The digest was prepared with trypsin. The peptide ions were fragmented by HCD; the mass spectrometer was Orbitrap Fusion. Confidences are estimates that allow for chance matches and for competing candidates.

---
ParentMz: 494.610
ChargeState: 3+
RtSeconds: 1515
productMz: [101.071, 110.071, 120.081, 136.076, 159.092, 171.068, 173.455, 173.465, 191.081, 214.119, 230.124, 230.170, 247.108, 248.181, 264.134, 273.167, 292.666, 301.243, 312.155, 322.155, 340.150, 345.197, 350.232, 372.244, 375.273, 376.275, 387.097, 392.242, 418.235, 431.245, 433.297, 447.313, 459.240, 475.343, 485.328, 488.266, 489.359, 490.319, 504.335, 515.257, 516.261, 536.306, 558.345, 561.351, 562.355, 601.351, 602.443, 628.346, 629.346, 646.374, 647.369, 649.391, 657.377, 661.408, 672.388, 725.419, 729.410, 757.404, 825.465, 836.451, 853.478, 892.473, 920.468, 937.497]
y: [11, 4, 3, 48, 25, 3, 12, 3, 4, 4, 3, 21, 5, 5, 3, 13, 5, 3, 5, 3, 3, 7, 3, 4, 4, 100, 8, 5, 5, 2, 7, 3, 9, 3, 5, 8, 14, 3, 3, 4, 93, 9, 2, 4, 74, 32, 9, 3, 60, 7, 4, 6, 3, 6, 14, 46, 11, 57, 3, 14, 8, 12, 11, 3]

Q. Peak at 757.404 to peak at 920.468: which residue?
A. Gap of 163.064 observed, consistent with residue mass 163.063 for tyrosine (Y).

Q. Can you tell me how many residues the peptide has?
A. It has 8 residues.

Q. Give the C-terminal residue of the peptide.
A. Lysine, K.

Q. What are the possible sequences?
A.
- [TMT6plex]-DNGLQYWK[TMT6plex]: secure, 99%

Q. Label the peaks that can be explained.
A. 376.275 = y1, 562.355 = y2, 725.419 = y3, 853.478 = y4, 345.197 = b1, 459.240 = b2, 516.261 = b3, 629.346 = b4, 757.404 = b5, 920.468 = b6, 273.167 = y2-NH3++, 836.451 = y4-NH3, 431.245 = a2, 488.266 = a3, 601.351 = a4, 729.410 = a5, 892.473 = a6, 101.071 = imm Q, 136.076 = imm Y, 159.092 = imm W, 230.170 = cleaved tag

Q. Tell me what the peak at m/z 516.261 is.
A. m/z 516.261 represents b3, namely the first 3 residues (DNG), charge 1+.

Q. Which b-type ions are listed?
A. b1, b2, b3, b4, b5 and b6.

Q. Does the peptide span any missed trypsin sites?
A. No site was missed.